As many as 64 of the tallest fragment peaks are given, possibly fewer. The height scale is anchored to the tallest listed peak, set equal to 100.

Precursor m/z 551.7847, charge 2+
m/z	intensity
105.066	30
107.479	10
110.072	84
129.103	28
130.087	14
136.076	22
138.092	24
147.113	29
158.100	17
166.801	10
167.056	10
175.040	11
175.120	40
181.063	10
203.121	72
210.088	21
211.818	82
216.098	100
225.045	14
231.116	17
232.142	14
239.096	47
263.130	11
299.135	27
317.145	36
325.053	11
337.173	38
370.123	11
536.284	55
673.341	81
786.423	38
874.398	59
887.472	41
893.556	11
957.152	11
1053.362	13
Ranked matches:
1) SQTIHYTPR - 0.99
Modifications: none
Precursor mass error: -1.7 ppm
Share of listed intensity explained: 49%
Backbone bonds with an ion: 5 of 8
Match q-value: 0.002
Observed mass: 1101.555 Da
Interpreted peaks: b(2)+ = 216.098; imm H = 110.072; y(5)+ = 673.341; y(4)+ = 536.284; y(7)+ = 887.472; y(1)+ = 175.120; y(6)+ = 786.423; y(5)++ = 337.173; b(3)+ = 317.145; b(3)-H2O+ = 299.135; imm Y = 136.076

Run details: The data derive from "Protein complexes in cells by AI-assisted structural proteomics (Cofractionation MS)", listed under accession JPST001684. Sampled organism(s): Bacillus subtilis subsp. subtilis str. 168. Conditions of this sample: strain: 168. The digesting enzyme was trypsin. Instrument for these spectra: Q Exactive.